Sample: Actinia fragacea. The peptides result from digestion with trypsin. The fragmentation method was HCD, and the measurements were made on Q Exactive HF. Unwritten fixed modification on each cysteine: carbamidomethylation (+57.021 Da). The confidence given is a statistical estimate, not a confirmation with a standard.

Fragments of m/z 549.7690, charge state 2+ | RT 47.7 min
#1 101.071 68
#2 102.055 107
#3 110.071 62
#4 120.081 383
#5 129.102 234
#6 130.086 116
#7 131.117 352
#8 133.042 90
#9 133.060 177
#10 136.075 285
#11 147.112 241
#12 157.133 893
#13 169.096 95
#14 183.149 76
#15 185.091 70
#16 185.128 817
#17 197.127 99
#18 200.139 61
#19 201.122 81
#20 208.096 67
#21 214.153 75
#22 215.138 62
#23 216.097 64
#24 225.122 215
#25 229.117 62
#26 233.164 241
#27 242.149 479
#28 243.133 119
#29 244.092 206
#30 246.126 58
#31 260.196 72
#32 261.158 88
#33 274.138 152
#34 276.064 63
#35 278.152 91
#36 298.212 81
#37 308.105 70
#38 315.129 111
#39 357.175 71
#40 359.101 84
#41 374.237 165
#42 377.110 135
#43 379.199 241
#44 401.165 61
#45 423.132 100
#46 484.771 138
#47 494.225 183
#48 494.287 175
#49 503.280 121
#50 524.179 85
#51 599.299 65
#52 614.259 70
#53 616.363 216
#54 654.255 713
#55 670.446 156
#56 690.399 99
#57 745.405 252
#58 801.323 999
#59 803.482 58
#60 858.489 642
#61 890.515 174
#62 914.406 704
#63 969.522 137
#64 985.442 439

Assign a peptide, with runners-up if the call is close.
LALFCDTMK
Est. probability: 0.99

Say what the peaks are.
147.11 y1, 278.15 y2, 379.20 y3, 494.23 y4, 654.26 y5, 801.32 y6, 401.17 y6++, 914.41 y7, 985.44 y8, 185.13 b2, 298.21 b3, 129.10 y1-H2O, 130.09 y1-NH3, 157.13 a2, 233.16 internal-LF-CO, 261.16 internal-LF, 276.06 internal-CD, 308.11 internal-FC, 359.10 internal-CDT-H2O, 377.11 internal-CDT, 423.13 internal-FCD, 524.18 internal-FCDT, 120.08 Imm-F, 133.04 Imm-C(cam)

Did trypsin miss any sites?
No, none.

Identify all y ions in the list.
y1, y2, y3, y4, y5, y6, y7 and y8.

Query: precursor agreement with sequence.
Computed m/z 549.7697, giving -1.4 ppm error.